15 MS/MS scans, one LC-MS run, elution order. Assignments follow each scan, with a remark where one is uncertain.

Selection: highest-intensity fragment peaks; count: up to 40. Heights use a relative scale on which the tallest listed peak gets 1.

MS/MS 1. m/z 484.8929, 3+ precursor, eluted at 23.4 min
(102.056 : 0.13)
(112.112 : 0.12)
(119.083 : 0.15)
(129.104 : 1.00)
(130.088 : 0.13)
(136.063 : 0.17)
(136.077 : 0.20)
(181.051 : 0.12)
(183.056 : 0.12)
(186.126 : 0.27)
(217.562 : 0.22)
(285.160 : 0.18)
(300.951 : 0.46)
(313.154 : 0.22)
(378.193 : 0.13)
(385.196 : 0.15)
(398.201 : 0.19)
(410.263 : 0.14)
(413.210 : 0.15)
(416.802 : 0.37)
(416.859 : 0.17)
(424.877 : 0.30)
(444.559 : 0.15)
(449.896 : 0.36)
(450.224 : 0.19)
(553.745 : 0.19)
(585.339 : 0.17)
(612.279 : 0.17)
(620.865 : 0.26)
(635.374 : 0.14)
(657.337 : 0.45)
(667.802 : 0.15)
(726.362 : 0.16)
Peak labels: none made
Shortlist: unassigned
Precursor neutral mass: 1451.657 Da

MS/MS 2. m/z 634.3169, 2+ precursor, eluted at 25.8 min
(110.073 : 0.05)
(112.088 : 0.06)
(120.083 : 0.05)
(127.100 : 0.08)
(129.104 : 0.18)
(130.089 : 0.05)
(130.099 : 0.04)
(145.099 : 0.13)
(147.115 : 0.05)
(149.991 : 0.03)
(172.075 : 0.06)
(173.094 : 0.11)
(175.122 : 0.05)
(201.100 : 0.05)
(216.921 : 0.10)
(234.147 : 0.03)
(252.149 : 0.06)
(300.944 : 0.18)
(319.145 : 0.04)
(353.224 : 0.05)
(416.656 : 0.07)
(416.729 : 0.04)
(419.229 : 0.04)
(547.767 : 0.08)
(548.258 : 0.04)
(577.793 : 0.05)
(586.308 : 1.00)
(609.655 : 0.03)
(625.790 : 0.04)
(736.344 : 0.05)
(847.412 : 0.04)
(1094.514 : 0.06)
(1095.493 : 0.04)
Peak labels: none made
Shortlist: unidentified
Precursor neutral mass: 1266.619 Da

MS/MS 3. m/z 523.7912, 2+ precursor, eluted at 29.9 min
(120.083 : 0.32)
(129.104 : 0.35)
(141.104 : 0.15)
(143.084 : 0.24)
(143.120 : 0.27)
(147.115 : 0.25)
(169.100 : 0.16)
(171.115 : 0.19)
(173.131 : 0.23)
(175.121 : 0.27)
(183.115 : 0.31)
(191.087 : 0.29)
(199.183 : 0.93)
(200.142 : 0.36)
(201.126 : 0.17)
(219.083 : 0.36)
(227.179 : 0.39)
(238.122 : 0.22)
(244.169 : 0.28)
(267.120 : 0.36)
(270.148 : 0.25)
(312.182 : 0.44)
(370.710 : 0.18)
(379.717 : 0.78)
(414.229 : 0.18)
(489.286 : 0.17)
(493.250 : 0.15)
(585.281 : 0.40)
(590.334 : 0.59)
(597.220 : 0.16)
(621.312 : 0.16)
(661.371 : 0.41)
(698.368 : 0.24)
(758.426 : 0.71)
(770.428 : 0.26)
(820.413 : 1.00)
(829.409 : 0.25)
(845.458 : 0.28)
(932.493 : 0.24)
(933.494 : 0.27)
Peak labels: 173.131 a2, 175.121 y1, 183.115 b2-H2O, 201.126 b2, 270.148 b3-H2O, 370.710 y7-H2O²⁺, 379.717 y7²⁺, 414.229 y8-H2O²⁺, 489.286 y4, 590.334 y5, 661.371 y6, 758.426 y7, 845.458 y8, 932.493 y9, 933.494 y9 isotope
Shortlist:
#1 LSSPATLNSR picked at isotope +1 (confidence 90%)
Precursor neutral mass: 1045.568 Da (M+1 peak)

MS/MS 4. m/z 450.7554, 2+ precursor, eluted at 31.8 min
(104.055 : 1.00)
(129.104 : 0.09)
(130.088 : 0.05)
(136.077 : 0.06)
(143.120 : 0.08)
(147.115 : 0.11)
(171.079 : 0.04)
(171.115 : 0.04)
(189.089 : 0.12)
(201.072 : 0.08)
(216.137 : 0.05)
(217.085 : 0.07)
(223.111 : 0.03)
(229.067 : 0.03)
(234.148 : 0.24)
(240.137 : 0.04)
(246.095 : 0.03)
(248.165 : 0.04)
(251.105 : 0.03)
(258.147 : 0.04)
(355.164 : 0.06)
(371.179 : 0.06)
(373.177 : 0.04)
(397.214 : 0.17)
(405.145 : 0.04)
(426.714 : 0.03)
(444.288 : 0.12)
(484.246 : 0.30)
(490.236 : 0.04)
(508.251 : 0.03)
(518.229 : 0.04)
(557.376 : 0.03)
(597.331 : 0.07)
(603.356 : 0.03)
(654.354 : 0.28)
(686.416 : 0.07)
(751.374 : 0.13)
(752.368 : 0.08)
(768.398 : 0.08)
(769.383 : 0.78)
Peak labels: none made
Shortlist: no confident match
Precursor neutral mass: 899.496 Da

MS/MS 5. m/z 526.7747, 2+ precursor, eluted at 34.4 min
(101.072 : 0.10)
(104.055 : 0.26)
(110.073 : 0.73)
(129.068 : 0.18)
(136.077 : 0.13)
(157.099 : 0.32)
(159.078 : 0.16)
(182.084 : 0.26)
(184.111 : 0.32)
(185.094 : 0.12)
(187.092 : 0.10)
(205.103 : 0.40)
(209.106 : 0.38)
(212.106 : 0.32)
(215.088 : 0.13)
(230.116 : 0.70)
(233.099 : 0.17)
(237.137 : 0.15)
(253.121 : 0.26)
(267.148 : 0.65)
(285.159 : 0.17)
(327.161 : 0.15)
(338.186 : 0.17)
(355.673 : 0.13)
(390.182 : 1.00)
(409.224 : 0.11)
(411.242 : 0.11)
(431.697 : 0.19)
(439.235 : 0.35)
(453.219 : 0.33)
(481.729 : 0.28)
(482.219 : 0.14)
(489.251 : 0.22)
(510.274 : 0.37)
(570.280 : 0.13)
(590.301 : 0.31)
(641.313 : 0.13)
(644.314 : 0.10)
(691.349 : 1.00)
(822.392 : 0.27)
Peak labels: none made
Shortlist: unknown
Precursor neutral mass: 1051.535 Da

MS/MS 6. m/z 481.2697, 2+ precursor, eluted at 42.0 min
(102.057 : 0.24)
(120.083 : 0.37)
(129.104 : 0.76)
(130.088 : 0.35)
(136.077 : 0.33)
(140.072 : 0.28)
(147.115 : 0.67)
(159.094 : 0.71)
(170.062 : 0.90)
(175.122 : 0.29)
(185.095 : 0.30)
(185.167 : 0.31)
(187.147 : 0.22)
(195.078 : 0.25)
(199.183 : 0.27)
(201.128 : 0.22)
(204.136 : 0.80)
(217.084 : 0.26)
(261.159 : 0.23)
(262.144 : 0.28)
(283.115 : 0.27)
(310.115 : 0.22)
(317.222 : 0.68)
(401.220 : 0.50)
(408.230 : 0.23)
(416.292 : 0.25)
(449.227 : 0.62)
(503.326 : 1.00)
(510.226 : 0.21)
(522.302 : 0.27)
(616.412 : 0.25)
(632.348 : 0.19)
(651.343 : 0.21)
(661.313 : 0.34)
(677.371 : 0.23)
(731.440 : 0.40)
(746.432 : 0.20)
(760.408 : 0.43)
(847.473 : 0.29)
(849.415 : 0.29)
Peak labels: 102.057 a1, 129.104 y1-H2O, 130.088 y1-NH3, 147.115 y1, 204.136 y2, 317.222 y3, 408.230 y8-NH3²⁺, 416.292 y4, 503.326 y5, 616.412 y6, 731.440 y7
Shortlist:
#1 ETDLSVLGK (confidence 99%)
Precursor neutral mass: 960.525 Da

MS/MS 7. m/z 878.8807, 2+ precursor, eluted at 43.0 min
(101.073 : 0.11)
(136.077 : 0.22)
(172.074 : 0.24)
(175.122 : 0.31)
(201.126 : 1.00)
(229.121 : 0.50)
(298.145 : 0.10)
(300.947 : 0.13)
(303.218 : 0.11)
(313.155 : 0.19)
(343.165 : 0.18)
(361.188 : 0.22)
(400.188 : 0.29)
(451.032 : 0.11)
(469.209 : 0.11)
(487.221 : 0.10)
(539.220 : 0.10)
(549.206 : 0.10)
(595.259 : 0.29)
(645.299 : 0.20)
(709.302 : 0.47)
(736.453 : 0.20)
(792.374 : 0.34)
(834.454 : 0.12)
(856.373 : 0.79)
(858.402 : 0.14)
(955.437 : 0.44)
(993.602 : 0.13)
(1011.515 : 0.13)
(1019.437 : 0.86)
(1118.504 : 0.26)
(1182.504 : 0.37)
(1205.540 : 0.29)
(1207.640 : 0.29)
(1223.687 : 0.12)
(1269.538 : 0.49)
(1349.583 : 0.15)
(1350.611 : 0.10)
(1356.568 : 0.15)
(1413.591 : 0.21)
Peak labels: none made
Shortlist: unidentified
Precursor neutral mass: 1755.747 Da

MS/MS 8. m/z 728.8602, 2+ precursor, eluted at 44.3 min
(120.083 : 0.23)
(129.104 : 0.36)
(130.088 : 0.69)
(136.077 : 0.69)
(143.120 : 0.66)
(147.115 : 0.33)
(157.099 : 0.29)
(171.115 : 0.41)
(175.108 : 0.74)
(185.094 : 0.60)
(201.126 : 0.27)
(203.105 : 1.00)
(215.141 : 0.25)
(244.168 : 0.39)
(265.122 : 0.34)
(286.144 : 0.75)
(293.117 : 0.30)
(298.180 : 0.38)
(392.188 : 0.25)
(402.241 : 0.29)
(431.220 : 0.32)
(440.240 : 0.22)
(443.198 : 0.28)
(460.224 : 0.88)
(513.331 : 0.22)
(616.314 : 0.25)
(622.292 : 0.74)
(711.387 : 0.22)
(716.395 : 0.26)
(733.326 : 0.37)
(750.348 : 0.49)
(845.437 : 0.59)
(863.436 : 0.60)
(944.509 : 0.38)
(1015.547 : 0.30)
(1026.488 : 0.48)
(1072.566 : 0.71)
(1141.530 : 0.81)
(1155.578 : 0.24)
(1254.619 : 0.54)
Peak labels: 120.083 imm. F, 129.104 y1-H2O, 130.088 y1-NH3, 147.115 y1, 431.220 b4, 622.292 y5, 1026.488 y9
Shortlist:
#1 TSIEFASVNTEMK (confidence 40%)
#2 something unlisted (confidence 60%)
Precursor neutral mass: 1455.706 Da

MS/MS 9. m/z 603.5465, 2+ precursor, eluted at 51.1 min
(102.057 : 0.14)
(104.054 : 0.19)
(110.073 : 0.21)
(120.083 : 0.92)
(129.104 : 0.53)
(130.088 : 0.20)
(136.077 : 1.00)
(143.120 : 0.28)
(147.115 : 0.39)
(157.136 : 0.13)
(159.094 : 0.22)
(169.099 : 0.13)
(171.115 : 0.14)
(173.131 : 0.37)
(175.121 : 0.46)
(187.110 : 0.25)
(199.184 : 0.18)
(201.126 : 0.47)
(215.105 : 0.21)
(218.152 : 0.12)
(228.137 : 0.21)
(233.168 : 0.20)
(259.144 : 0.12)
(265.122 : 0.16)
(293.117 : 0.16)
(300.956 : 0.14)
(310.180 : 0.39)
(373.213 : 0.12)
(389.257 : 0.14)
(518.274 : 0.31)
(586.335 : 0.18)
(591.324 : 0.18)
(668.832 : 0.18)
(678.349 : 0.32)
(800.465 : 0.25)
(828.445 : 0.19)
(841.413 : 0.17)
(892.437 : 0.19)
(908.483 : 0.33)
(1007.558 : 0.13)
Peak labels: none made
Shortlist: unassigned
Precursor neutral mass: 1205.078 Da

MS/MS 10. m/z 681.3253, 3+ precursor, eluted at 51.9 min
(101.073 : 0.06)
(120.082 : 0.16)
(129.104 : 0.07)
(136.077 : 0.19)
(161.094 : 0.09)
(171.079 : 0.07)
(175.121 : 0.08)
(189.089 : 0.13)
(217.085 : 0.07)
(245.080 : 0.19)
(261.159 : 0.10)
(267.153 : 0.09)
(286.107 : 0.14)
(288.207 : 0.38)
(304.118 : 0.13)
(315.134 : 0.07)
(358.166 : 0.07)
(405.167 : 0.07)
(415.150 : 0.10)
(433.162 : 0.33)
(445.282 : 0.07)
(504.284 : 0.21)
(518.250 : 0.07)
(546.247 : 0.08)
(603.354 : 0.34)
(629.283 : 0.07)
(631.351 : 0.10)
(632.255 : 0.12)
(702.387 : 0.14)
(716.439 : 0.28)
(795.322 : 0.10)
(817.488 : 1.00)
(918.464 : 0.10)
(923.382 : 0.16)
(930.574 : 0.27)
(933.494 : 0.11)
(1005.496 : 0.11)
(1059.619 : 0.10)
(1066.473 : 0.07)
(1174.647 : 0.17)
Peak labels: none made
Shortlist: no peptide assigned
Precursor neutral mass: 2040.954 Da

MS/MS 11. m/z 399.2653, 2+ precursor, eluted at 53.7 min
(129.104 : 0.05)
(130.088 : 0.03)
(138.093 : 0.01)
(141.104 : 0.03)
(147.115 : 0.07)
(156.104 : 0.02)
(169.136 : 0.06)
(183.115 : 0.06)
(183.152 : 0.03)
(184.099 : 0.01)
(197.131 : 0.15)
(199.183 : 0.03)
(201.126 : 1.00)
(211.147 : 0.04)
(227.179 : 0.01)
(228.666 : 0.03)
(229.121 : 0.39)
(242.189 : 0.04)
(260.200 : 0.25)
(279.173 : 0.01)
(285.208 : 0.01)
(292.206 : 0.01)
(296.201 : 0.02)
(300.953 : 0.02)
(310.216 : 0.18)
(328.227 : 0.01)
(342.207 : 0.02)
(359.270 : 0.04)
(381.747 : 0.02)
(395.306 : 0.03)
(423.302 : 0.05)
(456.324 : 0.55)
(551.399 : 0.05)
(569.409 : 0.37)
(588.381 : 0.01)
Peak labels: 129.104 y1-H2O, 130.088 y1-NH3, 147.115 y1, 169.136 internal PV-CO, 183.152 internal LP-CO, 197.131 internal PV, 199.183 internal LL-CO, 201.126 a2, 211.147 internal LP, 227.179 internal LL, 228.666 y4²⁺, 229.121 b2, 242.189 y2-H2O, 260.200 y2, 285.208 y5²⁺, 310.216 internal LPV, 342.207 b3, 359.270 y3, 423.302 internal LLPV, 456.324 y4, 569.409 y5
Shortlist:
#1 DLLPVLK (confidence 80%)
#2 something unlisted (confidence 20%)
Precursor neutral mass: 796.516 Da

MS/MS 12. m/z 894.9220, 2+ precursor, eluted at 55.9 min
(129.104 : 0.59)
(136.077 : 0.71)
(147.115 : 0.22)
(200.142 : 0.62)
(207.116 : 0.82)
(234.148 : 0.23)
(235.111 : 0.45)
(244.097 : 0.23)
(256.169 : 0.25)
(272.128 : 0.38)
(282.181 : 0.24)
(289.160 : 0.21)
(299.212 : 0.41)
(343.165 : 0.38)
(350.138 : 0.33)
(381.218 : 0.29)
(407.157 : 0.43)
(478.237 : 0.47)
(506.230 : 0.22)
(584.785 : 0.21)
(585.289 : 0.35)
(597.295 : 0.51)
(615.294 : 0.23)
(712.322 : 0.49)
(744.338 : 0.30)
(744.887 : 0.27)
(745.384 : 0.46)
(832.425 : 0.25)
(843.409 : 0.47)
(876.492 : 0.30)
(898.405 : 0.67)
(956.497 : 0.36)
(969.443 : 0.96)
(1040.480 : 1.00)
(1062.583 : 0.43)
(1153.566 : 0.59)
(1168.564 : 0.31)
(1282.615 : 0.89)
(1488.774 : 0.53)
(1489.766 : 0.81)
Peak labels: none made
Shortlist: unassigned
Precursor neutral mass: 1787.829 Da

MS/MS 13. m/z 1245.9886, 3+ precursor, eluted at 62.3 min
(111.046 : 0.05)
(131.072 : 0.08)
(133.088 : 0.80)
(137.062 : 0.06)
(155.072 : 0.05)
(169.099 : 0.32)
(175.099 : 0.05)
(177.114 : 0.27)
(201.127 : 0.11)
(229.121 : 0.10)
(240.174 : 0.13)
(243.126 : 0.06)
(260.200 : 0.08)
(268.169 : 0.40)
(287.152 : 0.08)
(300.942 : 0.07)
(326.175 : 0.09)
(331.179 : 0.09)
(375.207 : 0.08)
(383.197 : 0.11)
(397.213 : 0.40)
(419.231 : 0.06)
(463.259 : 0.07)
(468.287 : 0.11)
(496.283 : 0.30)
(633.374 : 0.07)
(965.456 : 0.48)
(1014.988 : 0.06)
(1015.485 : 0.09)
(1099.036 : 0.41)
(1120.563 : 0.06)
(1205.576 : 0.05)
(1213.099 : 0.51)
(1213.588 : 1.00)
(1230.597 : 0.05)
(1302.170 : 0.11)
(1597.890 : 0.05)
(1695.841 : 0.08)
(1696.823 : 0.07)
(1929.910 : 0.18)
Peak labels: none made
Shortlist: no reliable match
Precursor neutral mass: 3734.944 Da

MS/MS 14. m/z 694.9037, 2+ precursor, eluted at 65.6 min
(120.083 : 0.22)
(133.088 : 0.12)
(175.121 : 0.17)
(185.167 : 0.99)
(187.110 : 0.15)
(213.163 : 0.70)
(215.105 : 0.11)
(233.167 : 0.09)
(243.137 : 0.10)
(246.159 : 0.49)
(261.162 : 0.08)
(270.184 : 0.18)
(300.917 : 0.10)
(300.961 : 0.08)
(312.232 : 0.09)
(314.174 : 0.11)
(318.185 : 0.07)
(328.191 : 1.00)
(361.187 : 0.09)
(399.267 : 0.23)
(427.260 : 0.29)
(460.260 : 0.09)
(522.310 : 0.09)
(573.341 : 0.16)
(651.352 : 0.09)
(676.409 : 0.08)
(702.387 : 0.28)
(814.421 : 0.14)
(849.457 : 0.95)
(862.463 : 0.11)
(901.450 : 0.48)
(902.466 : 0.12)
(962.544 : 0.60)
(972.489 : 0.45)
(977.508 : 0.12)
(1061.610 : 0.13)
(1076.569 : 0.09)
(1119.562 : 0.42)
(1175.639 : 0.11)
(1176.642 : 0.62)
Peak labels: 120.083 imm. F, 175.121 y1, 185.167 a2, 187.110 internal VD-CO, 213.163 b2, 215.105 internal VD, 233.167 internal IF-CO, 243.137 internal EL, 246.159 y2, 261.162 internal IF, 314.174 internal VDV, 328.191 b3, 361.187 y3, 399.267 a4, 427.260 b4, 460.260 y4, 522.310 y9-H2O²⁺, 573.341 y5, 702.387 y6, 849.457 y7, 962.544 y8, 1061.610 y9, 1176.642 y10
Shortlist:
#1 LVDVIFELVDAR (confidence 99%)
Precursor neutral mass: 1387.793 Da
Further peaks fit a co-eluting peptide: VGIFASYESFLR, charge 2, m/z 694.87; its peaks: 270.184 b3, 651.352 y5, 814.421 y6, 901.450 y7, 972.489 y8, 1119.562 y9

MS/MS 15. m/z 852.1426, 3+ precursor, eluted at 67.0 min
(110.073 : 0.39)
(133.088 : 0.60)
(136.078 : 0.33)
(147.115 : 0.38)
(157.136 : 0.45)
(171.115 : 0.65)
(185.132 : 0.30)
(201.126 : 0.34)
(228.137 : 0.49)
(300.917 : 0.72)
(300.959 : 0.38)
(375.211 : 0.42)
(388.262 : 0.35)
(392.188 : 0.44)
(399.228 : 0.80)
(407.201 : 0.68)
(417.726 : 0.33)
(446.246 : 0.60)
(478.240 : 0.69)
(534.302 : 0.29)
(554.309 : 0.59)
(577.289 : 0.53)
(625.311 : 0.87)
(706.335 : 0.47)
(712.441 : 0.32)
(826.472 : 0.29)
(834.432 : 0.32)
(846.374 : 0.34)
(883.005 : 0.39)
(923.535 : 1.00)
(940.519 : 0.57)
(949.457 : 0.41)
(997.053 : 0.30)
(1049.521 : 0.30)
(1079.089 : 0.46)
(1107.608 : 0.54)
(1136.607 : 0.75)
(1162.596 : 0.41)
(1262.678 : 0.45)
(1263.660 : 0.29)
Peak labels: none made
Shortlist: unassigned
Precursor neutral mass: 2553.406 Da

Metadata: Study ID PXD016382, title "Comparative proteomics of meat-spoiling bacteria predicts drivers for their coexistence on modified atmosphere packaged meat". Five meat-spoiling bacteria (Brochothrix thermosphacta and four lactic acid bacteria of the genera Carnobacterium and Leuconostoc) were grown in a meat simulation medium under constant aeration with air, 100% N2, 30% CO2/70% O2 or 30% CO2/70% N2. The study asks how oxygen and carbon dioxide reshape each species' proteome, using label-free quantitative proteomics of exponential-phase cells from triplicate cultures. The sample: material: bacterial cells; medium: meat simulation medium; time: exponential growth phase. The protein sample was treated with trypsin for digestion. Run on Q Exactive HF-X, fragmented with HCD.